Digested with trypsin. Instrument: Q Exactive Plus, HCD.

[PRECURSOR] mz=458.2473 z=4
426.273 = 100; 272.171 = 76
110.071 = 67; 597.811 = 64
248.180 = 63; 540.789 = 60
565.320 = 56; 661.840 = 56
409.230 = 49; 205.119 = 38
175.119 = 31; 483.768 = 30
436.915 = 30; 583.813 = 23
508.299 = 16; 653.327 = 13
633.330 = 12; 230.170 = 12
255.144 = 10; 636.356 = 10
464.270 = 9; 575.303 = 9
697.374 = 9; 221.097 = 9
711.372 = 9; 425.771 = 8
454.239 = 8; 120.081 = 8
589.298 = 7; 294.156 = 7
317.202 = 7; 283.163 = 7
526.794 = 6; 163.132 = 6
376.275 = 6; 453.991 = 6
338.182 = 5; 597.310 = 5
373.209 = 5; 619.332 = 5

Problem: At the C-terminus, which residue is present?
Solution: It is arginine (R).

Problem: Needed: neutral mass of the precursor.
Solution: Using (m/z − 1.00728) × 4, the mass is 1828.960 Da.

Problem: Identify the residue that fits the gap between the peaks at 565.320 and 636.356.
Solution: The interval measures 71.036 and matches alanine (A), residue mass 71.037.

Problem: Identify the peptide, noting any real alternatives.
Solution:
- [+229.1629]-SLM[+15.9949]SACVRTAGVFSR - firm, 98%

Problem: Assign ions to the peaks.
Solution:
* 175.119 = y1
* 565.320 = y5
* 283.163 = y5(2+)
* 636.356 = y6
* 583.813 = y11(2+)
* 317.202 = b1
* 597.811 = b9(2+)
* 633.330 = b10(2+)
* 661.840 = b11(2+)
* 711.372 = b12(2+)
* 575.303 = y11-17(2+)
* 589.298 = b9-17(2+)
* 653.327 = b11-17(2+)
* 453.991 = precursor-17(4+)
* 120.081 = immonium F
* 230.170 = tag ion
* 454.239 = precursor-17(4+)+i

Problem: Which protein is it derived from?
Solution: Glycolate oxidase iron-sulfur subunit (DQK91_02405, A0A6P1ZLH0), residues 116 to 130 (other genes whose proteins hold it: 1).